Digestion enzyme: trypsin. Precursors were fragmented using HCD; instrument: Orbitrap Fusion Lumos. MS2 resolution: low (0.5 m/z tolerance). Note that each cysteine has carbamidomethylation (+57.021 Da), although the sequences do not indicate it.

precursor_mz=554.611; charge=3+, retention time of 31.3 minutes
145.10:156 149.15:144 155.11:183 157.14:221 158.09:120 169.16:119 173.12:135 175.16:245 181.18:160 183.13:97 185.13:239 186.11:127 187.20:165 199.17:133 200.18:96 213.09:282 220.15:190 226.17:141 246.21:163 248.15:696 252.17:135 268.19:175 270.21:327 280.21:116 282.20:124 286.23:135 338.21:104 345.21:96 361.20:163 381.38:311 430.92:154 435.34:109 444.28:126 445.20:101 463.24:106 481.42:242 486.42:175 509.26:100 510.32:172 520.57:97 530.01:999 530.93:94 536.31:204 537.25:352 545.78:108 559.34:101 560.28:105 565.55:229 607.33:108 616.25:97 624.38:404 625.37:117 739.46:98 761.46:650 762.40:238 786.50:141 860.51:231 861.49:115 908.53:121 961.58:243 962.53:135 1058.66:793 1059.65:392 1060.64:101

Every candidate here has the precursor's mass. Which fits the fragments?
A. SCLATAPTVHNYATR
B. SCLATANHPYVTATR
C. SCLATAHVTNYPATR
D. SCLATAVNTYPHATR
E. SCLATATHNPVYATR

Candidate A.

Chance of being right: 99%
Matched peaks:
y9^2+: 530.01
y9: 1058.66
b2: 248.15
y6: 761.46
y5: 624.38
y9 isotope: 1059.65
y6^2+: 381.38
y1: 175.16
y8: 961.58
y8^2+: 481.42
y6 isotope: 762.40
y7: 860.51
y10^2+: 565.55
y1-H2O: 157.14
a2: 220.15
y4: 510.32
b3: 361.20
y7^2+: 430.92
y8 isotope: 962.53
y5 isotope: 625.37
y7 isotope: 861.49